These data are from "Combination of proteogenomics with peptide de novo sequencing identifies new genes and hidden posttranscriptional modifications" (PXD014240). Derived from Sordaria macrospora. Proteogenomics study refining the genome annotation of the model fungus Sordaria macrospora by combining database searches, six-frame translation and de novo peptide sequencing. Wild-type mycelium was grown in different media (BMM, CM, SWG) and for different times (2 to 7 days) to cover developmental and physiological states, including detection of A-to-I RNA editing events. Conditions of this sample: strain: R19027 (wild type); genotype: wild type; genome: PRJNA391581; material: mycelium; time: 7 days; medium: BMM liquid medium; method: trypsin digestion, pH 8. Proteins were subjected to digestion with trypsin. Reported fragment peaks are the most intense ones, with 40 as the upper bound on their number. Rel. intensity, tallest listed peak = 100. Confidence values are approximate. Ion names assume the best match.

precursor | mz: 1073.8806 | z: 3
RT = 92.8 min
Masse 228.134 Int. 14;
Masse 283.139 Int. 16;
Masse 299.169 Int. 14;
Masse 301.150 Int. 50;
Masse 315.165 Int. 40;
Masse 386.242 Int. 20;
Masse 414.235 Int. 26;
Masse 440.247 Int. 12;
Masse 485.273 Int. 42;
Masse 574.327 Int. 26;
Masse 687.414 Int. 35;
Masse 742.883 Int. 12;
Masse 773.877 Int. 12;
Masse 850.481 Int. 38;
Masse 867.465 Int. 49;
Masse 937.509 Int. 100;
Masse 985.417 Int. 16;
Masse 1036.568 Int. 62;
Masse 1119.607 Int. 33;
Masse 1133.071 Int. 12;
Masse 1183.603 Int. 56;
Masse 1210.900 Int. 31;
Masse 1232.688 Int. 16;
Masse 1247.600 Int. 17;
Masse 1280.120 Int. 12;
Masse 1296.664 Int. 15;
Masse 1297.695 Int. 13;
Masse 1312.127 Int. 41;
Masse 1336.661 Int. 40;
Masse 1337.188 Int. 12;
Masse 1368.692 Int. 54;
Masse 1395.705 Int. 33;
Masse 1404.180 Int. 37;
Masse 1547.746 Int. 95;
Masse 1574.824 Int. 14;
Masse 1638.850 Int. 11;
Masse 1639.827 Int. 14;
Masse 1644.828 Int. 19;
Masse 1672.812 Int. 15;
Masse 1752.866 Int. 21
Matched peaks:
* 574.327 = y5
* 687.414 = y6
* 850.481 = y7
* 937.509 = y8
* 1036.568 = y9
* 1183.603 = y10
* 1638.850 = y14
* 301.150 = b3
* 414.235 = b4
* 485.273 = b5
* 1119.607 = y10-CH4SO
* 867.465 = y15-H2O^2+
* 283.139 = b3-H2O
* 386.242 = a4
* 228.134 = int. NL
* 299.169 = int. NLA
* 315.165 = int. SNL
Potential peptides:
1) VSNLAIENDFNNHIQDVLM(+15.99)VSYLANTIR, highly likely
Monoisotopic mass: 3218.6030 Da | Error: +5.3 ppm | Bond coverage: 10 of 27 | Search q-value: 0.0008 | Organism: Sordaria macrospora | Neutral mass: 3218.620 Da | Residues whose order the peaks leave open: V1-N3, I6-I14, Q15-L18, A24-R28